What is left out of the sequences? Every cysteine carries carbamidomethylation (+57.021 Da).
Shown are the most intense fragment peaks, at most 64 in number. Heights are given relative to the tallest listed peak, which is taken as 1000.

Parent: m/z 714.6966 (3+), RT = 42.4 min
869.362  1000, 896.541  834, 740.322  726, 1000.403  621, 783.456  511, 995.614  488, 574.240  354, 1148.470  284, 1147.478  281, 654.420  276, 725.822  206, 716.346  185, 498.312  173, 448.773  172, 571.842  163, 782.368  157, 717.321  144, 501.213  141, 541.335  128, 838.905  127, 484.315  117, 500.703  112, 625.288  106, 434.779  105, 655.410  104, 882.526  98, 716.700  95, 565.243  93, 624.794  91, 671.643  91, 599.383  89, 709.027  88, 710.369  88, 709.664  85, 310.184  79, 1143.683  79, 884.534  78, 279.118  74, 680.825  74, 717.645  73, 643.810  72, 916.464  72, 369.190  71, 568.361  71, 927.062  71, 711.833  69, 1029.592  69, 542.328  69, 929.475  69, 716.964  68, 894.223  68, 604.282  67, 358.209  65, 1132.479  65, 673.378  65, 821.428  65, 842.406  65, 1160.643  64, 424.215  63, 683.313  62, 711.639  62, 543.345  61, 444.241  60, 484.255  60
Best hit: IKDAIIELVFMEDSNNYK (0.99)
Modified residues: none
Mass error: -1.6 ppm
Explained intensity: 60%
Cleavages seen: 10 of 17
Precursor neutral mass: 2141.068 Da
Ion assignments: 424.215 y3 +NYK; 625.288 y5 +SN; 740.322 y6 +D; 869.362 y7 +E; 1000.403 y8 +M; 500.703 y8(2+); 1147.478 y9 +F; 574.240 y9(2+); 541.335 b5; 654.420 b6 +I; 783.456 b7 +E; 896.541 b8 +L; 448.773 b8(2+); 995.614 b9 +V; 498.312 b9(2+); 571.842 b10(2+) +F; 565.243 y9-H2O(2+); 709.027 precursor-NH3(3+); 279.118 FM internal

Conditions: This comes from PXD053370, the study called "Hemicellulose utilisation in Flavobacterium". The sample material stems from Flavobacterium sp. F52. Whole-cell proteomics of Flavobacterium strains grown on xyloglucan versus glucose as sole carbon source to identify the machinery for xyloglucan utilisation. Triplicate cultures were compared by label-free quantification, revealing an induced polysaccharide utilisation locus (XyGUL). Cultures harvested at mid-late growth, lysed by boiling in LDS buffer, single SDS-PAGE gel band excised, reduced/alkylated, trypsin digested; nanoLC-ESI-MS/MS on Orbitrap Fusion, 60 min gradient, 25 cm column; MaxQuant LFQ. The sample: strain: DSM2064 (UW101); material: whole cells; medium: minimal A medium with xyloglucan. The enzyme used for digestion was trypsin. Data were collected on Orbitrap Fusion.